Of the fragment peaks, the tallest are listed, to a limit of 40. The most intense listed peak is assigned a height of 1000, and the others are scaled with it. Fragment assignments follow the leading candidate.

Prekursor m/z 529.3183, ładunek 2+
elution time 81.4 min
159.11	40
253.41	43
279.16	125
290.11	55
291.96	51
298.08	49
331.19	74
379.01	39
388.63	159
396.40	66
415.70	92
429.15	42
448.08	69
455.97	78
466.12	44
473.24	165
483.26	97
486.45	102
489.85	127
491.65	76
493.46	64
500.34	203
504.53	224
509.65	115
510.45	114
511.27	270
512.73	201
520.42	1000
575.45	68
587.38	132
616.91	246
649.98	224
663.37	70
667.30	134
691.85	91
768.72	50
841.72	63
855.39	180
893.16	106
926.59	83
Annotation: 290.11 (y3) | 504.53 (y5) | 575.45 (y6) | 298.08 (b3) | 483.26 (b5) | 667.30 (b7) | 855.39 (b9) | 926.59 (b10) | 466.12 (b5-NH3) | 520.42 (prec-H2O++)
First choice: ALLANALTSAL (99%)
Modifications: none; Elemental formula: C47H84N12O15; Calculated mass: 1056.6179 Da; Precursor error: +3.9 ppm; Bonds covered: 7 of 10; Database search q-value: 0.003; From protein: Transmembrane protein 33 (TMEM33, P57088); Protein's organism: Homo sapiens; Observed mass: 1056.622 Da; Termini: one end was not made by the enzyme; Stretches of unproven order: A1-L3, A4-N5

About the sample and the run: Species: Homo sapiens. Conditions of this sample: strain: ABC-1; material: cells; health: lung adenocarcinoma. The digesting enzyme was trypsin. For these measurements the instrument was LTQ Orbitrap and fragmentation was done by CID. Fragment tolerance: 0.5 m/z.